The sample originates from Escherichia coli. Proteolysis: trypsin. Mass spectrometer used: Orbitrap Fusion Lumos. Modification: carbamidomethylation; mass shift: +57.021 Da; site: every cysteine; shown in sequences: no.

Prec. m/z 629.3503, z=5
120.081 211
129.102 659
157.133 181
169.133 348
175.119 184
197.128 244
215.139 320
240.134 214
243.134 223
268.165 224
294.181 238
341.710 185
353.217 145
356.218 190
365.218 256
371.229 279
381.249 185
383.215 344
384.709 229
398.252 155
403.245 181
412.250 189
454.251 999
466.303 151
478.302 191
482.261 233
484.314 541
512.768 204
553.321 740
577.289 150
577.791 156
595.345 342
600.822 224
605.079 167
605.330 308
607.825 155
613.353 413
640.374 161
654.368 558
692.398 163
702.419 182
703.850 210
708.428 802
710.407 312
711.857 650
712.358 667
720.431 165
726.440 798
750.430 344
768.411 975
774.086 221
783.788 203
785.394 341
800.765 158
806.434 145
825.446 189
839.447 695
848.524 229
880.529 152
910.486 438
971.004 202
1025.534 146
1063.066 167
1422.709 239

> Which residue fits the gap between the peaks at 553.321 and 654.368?
Here the gap is 101.047, a match for threonine (T) with its residue mass of 101.048.

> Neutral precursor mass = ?
Taking the proton mass 1.00728 off the m/z and then multiplying by 5 gives 3141.715 Da.

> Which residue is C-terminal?
R = arginine.

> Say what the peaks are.
mz,ion
175.119,y1+ +R
383.215,y3+ +HA
454.251,y4+ +A
553.321,y5+ +V
654.368,y6+ +T
768.411,y7+ +N
384.709,y7++
839.447,y8+ +A
910.486,y9+ +A
512.768,y10++ +N
577.289,y11++ +E
1422.709,y14+ +PAT
711.857,y14++
785.394,y15++ +F
774.086,y22+++
806.434,y23+++ +P
243.134,b2+ +EI
371.229,b3+ +K
613.353,b5+ +EL
726.440,b6+ +L
412.250,b7++ +P
353.217,b3-H2O+
482.261,b4-H2O+
595.345,b5-H2O+
708.428,b6-H2O+
403.245,b7-H2O++
215.139,a2+
169.133,int. PV-CO
197.128,int. PV
268.165,int. PVA
294.181,int. PPV
356.218,int. ELL
365.218,int. PPVA
381.249,int. PVAL
478.302,int. PPVAL
484.314,int. IKEL
120.081,Imm-F
577.791,y11++ iso1
712.358,y14++ iso1

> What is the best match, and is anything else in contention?
1. EIKELLPPVALLEKFPATENAANTVAHAR (0.99)

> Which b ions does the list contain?
b2, b3, b5, b6 and b7.